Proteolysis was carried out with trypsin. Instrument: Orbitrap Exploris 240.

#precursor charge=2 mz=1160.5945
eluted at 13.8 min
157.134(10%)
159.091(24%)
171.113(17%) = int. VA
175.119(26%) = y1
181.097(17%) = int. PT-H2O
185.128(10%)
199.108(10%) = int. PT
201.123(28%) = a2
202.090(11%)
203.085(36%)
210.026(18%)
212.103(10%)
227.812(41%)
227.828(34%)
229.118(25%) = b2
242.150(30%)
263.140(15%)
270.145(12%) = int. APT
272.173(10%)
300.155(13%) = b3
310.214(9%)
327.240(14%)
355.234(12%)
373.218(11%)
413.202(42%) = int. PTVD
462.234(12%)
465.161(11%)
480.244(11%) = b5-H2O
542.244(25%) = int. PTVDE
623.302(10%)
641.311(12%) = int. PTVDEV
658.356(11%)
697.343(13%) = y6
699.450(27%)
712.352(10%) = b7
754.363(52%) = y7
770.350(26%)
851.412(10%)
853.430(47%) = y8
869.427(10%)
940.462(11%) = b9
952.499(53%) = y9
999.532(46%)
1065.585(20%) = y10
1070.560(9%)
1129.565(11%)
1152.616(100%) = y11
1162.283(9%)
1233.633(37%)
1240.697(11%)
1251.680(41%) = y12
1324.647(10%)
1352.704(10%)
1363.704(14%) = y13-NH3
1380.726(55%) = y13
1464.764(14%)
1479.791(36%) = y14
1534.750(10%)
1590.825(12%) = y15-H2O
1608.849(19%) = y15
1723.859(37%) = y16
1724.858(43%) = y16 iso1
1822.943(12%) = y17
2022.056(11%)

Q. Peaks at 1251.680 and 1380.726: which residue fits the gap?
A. The gap comes to 129.046. The residue that fits is glutamate (E), residue mass 129.043.

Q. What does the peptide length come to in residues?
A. 22 residues in total.

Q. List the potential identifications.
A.
* EVAPTVDEVEVSIVVGGGNFFR (near certain)

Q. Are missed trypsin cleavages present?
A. No, none.